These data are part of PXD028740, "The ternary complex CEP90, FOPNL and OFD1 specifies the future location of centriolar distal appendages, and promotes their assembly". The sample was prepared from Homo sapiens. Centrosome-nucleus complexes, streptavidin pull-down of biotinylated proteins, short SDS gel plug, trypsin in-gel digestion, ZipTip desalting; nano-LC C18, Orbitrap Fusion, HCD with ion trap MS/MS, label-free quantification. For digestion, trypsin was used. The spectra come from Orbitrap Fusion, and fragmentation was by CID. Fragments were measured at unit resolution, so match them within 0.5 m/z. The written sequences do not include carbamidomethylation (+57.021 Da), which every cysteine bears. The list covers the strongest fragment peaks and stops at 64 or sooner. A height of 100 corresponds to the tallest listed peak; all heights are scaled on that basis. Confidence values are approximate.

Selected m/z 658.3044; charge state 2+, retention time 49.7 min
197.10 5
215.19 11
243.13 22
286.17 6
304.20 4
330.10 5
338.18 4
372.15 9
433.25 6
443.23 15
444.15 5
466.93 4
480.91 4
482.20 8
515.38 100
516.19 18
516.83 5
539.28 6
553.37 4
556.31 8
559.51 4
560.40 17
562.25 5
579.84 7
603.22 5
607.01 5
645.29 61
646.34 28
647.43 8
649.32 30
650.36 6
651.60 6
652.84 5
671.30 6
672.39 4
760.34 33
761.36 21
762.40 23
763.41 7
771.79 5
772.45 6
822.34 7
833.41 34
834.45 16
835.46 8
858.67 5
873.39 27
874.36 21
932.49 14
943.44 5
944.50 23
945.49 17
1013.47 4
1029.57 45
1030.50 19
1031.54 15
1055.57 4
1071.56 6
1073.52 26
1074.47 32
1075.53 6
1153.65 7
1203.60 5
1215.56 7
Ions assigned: a2 215.19 | b2 243.13 | y2-H2O 286.17 | y2 304.20 | b3 372.15 | y3 433.25 | b4 443.23 | b4 13C 444.15 | b5 556.31 | y5 645.29 | y5 13C 646.34 | precursor-H2O²⁺ 649.32 | b6 671.30 | y6 760.34 | y6 13C 761.36 | y7 873.39 | y8 944.50 | y8 13C 945.49 | y9-H2O 1055.57 | y9 1073.52
Plausible peptides:
1. LEEALDPDEER	99%
Formula: C54H86N14O24; Theoretical neutral mass: 1314.5939 Da; Precursor mass error: +0.2 ppm; Share of listed intensity explained: 41%; Cleavages seen: 7 of 10; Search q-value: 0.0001; Source protein: Protein moonraker (KIAA0753, Q2KHM9); Protein positions: 242-252; Species: Homo sapiens; Neutral mass: 1314.594 Da; Order not fixed by the main ion series: L1-E2, P7-D8, E10-R11